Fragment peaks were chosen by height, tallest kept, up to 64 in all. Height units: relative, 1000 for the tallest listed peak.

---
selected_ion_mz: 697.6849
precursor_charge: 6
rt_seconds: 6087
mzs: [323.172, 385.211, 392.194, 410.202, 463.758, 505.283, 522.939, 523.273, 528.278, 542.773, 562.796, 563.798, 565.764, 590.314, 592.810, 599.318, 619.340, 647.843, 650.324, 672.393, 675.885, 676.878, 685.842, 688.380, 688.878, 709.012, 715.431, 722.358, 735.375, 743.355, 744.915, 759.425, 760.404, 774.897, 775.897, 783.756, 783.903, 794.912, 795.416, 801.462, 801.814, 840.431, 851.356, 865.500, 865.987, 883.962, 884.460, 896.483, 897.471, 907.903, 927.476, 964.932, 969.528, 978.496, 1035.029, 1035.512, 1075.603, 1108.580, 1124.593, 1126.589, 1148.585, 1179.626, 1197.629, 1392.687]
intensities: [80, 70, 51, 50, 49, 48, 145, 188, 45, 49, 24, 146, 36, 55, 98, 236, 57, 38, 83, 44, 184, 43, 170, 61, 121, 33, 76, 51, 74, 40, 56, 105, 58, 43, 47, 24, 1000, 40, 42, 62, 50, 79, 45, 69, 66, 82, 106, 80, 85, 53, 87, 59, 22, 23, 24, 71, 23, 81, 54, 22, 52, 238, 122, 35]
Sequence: HKLFTALDEAAPPQC(cam)IFATN(deam)TSSIPVADISSVTNRHDR
Confidence: 0.65
Runners-up: HKLFTALDEAAPPQC(cam)IFATNTSSIPVADISSVTNRHDR picked at isotope +1 (confidence 0.10); HKLFTALDEAAPPQ(deam)C(cam)IFATNTSSIPVADISSVTNRHDR (confidence 0.05)
Peak labels for the first candidate:
323.172	internal PPQ
385.211	internal SSIP
463.758	b8^2
522.939	y14^3
523.273	y14^3+i
528.278	b9^2
563.798	b10^2
590.314	b11-18^2
592.810	y10^2
599.318	b11^2
647.843	b12^2
650.324	y11^2
685.842	y12^2
735.375	y13^2
743.355	internal PPQC(cam)IF
760.404	b14^2
774.897	y14-18^2
783.903	y14^2
883.962	y16^2
884.460	y16^2+i
897.471	y7
927.476	y17^2
1035.512	y19^2
1108.580	b10-18
1126.589	b10
1179.626	b11-18
1197.629	b11

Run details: Organism: Nematostella vectensis. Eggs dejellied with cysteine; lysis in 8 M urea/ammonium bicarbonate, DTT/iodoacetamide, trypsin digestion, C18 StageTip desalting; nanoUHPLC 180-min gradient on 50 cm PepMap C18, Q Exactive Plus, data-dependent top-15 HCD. Digestion enzyme: trypsin. Fragmented using HCD.